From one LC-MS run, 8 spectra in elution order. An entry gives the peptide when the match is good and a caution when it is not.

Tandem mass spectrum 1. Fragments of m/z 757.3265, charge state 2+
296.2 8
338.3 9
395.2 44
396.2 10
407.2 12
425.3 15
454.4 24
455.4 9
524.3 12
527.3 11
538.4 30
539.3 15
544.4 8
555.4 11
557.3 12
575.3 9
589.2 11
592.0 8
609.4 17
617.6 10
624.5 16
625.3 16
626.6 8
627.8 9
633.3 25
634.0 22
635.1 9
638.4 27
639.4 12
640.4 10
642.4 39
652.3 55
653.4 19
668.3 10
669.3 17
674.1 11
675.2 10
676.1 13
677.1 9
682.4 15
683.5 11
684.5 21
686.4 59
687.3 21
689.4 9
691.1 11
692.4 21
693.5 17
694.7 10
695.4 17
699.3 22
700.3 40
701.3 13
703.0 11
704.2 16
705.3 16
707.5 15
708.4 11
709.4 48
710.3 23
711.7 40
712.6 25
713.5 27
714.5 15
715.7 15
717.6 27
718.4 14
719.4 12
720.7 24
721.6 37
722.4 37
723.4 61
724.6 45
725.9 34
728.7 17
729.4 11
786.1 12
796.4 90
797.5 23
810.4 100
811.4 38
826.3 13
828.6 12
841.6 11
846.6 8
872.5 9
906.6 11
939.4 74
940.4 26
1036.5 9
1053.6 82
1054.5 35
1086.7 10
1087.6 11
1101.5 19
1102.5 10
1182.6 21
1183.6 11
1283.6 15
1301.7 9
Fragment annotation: y7 (810.4), y9 (1053.6), y8 (939.4), y6 (723.4), y5 (652.3), y3 (395.2), y11²⁺ (642.4), y7 13C (811.4), y9 13C (1054.5), y4 (538.4), y8 13C (940.4), y10 (1182.6), y5 13C (653.4), b10-H2O (1101.5), y11 (1283.6), b5-H2O (557.3), y10 13C (1183.6), y9²⁺ (527.3), y3 13C (396.2), b5 (575.3), y2 (338.3), y9-NH3 (1036.5), y10²⁺ (592.0)
Best match: ETTENESANE[Methyl]GYR [probable, 85%]
Theoretical neutral mass: 1512.6328 Da | Bond coverage: 10 of 12 | Organism: Arabidopsis thaliana | Order not fixed by the main ion series: E1-T2, Y12-R13

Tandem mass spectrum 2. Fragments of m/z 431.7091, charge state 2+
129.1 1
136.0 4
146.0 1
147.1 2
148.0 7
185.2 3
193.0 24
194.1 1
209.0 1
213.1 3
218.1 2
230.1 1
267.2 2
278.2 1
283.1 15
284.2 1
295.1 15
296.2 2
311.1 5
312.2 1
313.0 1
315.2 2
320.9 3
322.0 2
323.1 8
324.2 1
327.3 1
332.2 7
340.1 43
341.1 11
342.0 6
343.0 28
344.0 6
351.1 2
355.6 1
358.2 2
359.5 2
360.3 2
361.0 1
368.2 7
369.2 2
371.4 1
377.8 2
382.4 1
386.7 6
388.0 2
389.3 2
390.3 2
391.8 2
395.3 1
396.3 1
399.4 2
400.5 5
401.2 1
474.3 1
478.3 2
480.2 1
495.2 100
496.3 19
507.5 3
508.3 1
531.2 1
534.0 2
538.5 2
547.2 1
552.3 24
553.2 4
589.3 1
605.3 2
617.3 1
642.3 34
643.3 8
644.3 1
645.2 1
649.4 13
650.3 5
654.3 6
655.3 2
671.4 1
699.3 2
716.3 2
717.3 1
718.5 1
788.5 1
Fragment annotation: b3 (343.0), y3 (332.2), b7-NH3 (699.3)
Best match: EVNGMNAK [possible, 40%]; or EQAAMNAK [unlikely, 20%]
More than one sequence is compatible with the scan.

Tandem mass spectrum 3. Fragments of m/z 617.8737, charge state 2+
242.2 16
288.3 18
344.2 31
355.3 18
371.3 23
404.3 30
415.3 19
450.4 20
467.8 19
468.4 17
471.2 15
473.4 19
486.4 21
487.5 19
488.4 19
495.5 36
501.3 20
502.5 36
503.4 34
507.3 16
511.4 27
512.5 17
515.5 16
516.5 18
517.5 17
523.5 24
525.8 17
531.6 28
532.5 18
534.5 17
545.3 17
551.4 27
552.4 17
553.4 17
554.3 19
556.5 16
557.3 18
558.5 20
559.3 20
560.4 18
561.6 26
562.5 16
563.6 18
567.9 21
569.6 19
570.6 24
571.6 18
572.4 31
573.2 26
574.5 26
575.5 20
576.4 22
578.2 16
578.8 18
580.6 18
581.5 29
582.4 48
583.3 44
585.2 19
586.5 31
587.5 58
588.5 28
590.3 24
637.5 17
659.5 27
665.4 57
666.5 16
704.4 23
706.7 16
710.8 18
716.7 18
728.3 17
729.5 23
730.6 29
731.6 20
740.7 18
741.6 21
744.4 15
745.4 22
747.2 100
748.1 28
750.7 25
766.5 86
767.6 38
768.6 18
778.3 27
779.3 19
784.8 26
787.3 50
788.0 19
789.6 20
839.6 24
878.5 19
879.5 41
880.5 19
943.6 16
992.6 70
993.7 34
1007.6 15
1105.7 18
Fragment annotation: y8 (766.5), y10 (992.6), y7 (665.4), y9 (879.5), y8 13C (767.6), y10 13C (993.7), b5-H2O (551.4), y4 or b4-H2O (450.4), b5 (569.6), y9 13C (880.5), y11 (1105.7), b3 (355.3), b4 (468.4), y5 (507.3), b2 (242.2), y7 13C (666.5)
Best match: KIILTASGGAFR at M+1 [confident, 99%]
Theoretical neutral mass: 1232.7241 Da | Bond coverage: 6 of 11 | Order not fixed by the main ion series: A6-S7, G8-R12

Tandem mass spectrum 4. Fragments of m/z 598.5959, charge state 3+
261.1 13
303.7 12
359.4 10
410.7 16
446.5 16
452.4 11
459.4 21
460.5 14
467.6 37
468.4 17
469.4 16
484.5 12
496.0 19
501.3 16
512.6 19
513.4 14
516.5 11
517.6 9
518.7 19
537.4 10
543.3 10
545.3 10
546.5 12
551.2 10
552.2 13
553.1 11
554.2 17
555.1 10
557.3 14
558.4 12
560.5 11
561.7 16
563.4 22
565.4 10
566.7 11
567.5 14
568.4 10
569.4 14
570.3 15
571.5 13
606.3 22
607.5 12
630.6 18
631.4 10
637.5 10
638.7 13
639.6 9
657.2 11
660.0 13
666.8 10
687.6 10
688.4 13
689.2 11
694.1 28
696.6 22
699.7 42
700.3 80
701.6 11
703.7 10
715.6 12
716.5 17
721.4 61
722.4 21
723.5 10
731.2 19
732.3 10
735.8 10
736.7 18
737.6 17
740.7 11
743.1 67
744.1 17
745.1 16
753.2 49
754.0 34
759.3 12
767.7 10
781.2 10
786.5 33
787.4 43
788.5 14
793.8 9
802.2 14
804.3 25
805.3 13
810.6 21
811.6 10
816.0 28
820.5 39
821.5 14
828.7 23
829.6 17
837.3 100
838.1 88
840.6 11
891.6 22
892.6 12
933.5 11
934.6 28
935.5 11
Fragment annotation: y5 (721.4), y13²⁺ (753.2), y6 (820.5), b7 (804.3), y4 (606.3), y7 (891.6), y12²⁺ (696.6), y3 (459.4), y5 13C (722.4), y14²⁺ or b14²⁺ (810.6), y8²⁺ (496.0), y7²⁺ (446.5), y6 13C (821.5), b7 13C (805.3), y7 13C (892.6), y4 13C (607.5), b8²⁺ (452.4), b10²⁺ (537.4)
Best match: C[Propionamide]NNDNGDVAVDFFHR [likely, 75%]

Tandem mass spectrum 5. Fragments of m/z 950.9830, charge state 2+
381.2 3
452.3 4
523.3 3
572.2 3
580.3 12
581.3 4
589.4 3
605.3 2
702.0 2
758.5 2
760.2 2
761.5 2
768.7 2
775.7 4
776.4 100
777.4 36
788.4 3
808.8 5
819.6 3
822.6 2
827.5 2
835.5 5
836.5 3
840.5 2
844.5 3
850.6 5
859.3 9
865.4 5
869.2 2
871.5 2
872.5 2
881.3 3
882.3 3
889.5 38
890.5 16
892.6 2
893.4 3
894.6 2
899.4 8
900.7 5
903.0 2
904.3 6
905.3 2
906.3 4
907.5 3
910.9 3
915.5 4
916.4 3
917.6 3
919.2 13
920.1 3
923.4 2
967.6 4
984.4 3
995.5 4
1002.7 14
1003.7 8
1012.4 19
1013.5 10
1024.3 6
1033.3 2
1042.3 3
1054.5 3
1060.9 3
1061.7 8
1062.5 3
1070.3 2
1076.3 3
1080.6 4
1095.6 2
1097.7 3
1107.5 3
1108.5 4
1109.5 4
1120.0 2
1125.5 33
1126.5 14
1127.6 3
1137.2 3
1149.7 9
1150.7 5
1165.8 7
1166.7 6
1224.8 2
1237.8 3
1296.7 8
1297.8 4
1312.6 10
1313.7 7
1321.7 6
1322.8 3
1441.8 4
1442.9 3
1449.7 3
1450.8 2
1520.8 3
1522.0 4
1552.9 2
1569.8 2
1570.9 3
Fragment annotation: y8 (776.4), y9 (889.5), y8 13C (777.4), b9 (1125.5), b8 (1012.4), y9 13C (890.5), b9 13C (1126.5), y10 (1002.7), y6 (580.3), b8 13C (1013.5), y12 (1312.6), y15²⁺ (859.3), y10 13C (1003.7), b7 (899.4), y11 (1165.8), y12 13C (1313.7), y11 13C (1166.7), b11 (1321.7), y6 13C (581.3), b8-NH3 (995.5), y13 (1441.8), b9-NH3 (1108.5), y4 (452.3), y3 (381.2), b7-H2O (881.3), b11 13C (1322.8), y13 13C (1442.9), b13 (1449.7), b5 (589.4), b14 (1520.8), y14 13C (1570.9), b9-H2O (1107.5), b5-NH3 (572.2), y5 (523.3), y8-H2O (758.5), y14 (1569.8), y14-NH3 (1552.9), b13 13C (1450.8)
Best match: LAM[Oxidation]QEFM[Dioxidation]ILPVGAASFK [probable, 90%]
Theoretical neutral mass: 1899.9474 Da | Bond coverage: 12 of 16 | Order not fixed by the main ion series: L1-A2, P10-V11, S15-K17

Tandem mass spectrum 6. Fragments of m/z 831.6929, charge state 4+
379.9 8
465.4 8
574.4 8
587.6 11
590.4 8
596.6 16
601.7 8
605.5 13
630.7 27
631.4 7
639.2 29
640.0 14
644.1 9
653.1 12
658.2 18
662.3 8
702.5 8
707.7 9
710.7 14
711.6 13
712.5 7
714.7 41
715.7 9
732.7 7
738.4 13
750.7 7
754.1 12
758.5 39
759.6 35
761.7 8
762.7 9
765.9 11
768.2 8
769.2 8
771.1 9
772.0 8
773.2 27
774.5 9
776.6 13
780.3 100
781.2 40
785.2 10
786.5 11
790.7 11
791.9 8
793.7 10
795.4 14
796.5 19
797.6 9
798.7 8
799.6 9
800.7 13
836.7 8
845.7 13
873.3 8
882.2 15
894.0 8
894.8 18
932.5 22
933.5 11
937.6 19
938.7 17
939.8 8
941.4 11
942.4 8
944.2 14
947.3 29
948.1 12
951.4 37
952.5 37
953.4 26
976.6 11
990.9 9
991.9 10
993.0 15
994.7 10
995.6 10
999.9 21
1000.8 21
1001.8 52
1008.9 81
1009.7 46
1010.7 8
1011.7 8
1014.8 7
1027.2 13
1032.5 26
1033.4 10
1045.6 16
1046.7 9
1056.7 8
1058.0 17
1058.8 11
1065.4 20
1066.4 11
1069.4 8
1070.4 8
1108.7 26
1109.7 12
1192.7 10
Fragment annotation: no ion series assigned
Best match: unassigned

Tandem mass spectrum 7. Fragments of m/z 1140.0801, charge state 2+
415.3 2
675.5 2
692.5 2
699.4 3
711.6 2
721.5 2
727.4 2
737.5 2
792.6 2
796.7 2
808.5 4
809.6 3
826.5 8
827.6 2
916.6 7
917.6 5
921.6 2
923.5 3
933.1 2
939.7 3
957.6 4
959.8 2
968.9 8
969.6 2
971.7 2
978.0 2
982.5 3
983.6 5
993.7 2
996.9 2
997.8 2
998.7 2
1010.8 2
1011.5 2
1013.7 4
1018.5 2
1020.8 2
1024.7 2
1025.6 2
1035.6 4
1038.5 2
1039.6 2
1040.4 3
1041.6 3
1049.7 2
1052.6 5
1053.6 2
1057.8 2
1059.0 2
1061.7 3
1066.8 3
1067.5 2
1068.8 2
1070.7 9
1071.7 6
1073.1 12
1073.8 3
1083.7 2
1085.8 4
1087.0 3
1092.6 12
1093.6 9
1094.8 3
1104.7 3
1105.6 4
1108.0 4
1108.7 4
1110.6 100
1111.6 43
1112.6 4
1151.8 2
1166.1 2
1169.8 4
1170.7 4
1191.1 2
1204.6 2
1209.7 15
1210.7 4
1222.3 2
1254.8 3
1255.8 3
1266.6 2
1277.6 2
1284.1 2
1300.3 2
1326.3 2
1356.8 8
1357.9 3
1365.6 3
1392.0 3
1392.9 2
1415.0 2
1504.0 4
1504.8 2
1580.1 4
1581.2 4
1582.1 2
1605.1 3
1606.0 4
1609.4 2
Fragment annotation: y14 (1110.6), y14 13C (1111.6), y15 (1209.7), y14-H2O (1092.6), b9 (1070.7), y21²⁺ (968.9), y16 (1356.8), y12 (916.6), b9 13C (1071.7), y12 13C (917.6), b9-H2O (1052.6), y15 13C (1210.7), y13 (1013.7), b10 (1169.8), y16 13C (1357.9), b8 (923.5), b6 (675.5)
Best match: MLVPYATFFVPPGTGGGGGGTPAK [probable, 90%]
Theoretical neutral mass: 2278.1456 Da | Bond coverage: 7 of 23 | Order not fixed by the main ion series: M1-V3, P4-A6, T7-F8, G13-K24

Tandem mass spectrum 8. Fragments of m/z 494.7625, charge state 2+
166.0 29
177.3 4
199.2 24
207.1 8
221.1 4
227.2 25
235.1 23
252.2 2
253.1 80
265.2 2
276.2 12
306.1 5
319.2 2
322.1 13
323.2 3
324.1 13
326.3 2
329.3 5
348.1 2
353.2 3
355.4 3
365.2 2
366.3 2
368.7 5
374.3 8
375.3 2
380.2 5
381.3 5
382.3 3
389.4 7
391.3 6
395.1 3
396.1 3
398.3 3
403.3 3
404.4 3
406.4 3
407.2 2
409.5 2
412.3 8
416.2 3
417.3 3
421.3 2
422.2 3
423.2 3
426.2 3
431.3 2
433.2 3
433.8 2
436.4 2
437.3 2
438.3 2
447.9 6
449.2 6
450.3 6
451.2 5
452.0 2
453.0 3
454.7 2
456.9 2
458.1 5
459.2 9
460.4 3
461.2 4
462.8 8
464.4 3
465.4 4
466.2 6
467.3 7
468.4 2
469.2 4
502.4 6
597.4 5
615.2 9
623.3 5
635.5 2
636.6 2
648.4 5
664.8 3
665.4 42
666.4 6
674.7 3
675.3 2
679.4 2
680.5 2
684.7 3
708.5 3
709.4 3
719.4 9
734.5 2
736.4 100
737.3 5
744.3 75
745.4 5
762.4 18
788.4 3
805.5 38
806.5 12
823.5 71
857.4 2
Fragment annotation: b6 (736.4), y2 (253.1), b7 (823.5), b5 (665.4), b7-H2O (805.5), y1 (166.0), b2 (227.2), a2 (199.2), y2-H2O (235.1), y6 (762.4), y3 (324.1), b7-H2O 13C (806.5), y5 (615.2), b6-NH3 (719.4), b3 (374.3), b4 (502.4), b5 13C (666.4), b6 13C (737.3), y3-H2O (306.1), y4-H2O (469.2), b3 13C (375.3), y7-H2O (857.4)
Best match: LIFQYASF [confident, 99%]
Theoretical neutral mass: 987.5066 Da | Bond coverage: 6 of 7 | Organism: Arabidopsis thaliana | Order not fixed by the main ion series: none

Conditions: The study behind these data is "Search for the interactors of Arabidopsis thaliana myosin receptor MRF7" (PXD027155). Derived from Arabidopsis thaliana. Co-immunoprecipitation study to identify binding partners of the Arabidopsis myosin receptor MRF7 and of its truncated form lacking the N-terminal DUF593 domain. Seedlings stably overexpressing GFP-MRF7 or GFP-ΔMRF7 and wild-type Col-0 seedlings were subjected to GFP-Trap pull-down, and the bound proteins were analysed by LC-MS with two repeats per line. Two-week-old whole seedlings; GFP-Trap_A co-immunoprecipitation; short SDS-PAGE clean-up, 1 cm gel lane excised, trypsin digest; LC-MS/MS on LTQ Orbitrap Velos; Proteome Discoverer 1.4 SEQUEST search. The protease used was trypsin. Run on LTQ Orbitrap Velos, fragmented with CID. The fragment scans are low resolution (about ±0.5 m/z).